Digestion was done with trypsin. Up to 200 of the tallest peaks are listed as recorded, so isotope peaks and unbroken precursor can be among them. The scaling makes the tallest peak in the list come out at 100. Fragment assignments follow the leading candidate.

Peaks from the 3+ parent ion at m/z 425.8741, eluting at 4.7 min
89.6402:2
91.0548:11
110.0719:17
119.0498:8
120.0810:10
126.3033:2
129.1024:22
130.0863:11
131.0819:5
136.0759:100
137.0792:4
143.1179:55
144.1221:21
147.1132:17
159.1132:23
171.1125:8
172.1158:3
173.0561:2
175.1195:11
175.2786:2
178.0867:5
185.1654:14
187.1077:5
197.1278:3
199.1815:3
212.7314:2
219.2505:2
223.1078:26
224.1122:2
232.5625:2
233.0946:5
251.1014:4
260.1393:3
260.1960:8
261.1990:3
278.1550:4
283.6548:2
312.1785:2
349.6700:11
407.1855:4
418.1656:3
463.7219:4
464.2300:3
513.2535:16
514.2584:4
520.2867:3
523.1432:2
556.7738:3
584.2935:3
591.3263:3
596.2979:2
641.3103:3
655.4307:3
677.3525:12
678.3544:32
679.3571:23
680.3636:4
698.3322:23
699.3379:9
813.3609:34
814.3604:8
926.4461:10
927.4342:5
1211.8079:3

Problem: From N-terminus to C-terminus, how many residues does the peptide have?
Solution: Residues: 12.

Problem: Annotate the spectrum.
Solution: 175.1195 [y_1]; 312.1785 [y_2]; 513.2535 [y_4]; 584.2935 [y_5]; 641.3103 [y_6]; 698.3322 [y_7]; 349.6700 [y_7++]; 813.3609 [y_8]; 407.1855 [y_8++]; 926.4461 [y_9]; 463.7219 [y_9++]; 556.7738 [y_11++]; 251.1014 [b_2]; 233.0946 [b_2-H2O]; 223.1078 [a_2]; 159.1132 [internal SV-CO]; 173.0561 [internal N(deam)G]; 187.1077 [internal SV]; 110.0719 [immonium H]; 136.0759 [immonium Y]; 137.0792 [immonium Y iso1]; 224.1122 [a_2 iso1]; 514.2584 [y_4 iso1]; 699.3379 [y_7 iso1]; 814.3604 [y_8 iso1]

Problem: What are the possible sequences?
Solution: YSVLN(deam)GGASNHR
Estimated confidence: firm

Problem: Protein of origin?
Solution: Probable nicotinate-nucleotide pyrophosphorylase [carboxylating] (nadC, O25909, Helicobacter pylori), residues 137 to 148.